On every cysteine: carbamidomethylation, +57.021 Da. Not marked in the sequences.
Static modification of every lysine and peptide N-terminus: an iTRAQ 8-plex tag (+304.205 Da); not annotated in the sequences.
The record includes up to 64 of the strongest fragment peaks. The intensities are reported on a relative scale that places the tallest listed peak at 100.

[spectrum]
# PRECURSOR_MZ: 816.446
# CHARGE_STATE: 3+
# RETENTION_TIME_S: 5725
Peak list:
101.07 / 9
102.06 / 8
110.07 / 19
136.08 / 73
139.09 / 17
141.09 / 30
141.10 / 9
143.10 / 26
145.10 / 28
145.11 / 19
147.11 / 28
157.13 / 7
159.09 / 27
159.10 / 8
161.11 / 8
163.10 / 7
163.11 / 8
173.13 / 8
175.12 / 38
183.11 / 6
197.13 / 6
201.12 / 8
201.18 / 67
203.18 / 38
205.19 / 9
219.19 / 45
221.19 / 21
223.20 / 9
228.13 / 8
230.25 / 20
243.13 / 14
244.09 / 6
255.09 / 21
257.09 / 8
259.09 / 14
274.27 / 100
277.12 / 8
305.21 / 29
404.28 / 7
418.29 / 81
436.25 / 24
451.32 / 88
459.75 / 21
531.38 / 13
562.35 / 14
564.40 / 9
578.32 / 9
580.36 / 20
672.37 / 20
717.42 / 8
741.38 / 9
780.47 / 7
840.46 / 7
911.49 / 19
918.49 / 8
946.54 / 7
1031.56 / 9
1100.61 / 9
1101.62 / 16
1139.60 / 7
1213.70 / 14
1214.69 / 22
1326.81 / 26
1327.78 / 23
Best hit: LNSNNALIEFLLEGTPEIR
Assignment confidence: moderate
Neutral mass: 2446.316 Da
Fragment annotation:
  102.06 imm(E)
  175.12 y1
  305.21 cleaved tag
  418.29 b1
  672.37 y6
  918.49 b6
  1031.56 b7

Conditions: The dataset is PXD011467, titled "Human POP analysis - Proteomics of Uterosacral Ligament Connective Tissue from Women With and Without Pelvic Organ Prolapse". The sample was prepared from Homo sapiens. Sample details: material: uterosacral ligament connective tissue. Proteolysis was carried out with trypsin. The instrument used was Q Exactive.